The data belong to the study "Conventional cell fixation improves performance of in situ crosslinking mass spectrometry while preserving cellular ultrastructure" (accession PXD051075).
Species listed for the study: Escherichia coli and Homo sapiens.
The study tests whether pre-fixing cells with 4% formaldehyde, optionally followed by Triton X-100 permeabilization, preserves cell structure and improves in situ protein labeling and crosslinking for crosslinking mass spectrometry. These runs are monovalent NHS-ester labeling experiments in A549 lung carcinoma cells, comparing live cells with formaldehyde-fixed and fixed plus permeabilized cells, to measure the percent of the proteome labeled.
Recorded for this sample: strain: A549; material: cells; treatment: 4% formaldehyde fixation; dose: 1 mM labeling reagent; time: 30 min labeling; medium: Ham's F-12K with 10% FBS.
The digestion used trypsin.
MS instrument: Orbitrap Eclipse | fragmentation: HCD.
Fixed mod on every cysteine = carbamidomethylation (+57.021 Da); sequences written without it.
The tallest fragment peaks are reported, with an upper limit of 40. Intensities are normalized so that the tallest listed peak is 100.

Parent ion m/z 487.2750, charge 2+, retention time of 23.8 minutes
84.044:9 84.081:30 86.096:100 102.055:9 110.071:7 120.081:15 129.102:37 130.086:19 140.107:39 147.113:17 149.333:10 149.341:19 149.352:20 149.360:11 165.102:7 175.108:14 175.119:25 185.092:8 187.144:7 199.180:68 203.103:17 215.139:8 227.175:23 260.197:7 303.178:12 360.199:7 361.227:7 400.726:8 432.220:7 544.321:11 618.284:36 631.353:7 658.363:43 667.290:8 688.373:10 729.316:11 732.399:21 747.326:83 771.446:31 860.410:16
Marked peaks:
- y1 +R, 175.119
- y3 +NA, 360.199
- y4 +K(prop), 544.321
- y5 +N, 658.363
- y6 +I, 771.446
- b2 +TT, 203.103
- b2-H2O, 185.092
- a2, 175.108
- immonium L/I, 86.096
Top hit: TTINK(prop)NAR
Probability: 90%
Competing matches: none
Mods: propionylation on K5
Elemental formula: C40H72N14O14
Calculated monoisotopic mass: 972.5352 Da
Precursor error: +0.2 ppm
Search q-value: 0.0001
Order not fixed by the main ion series: N6-A7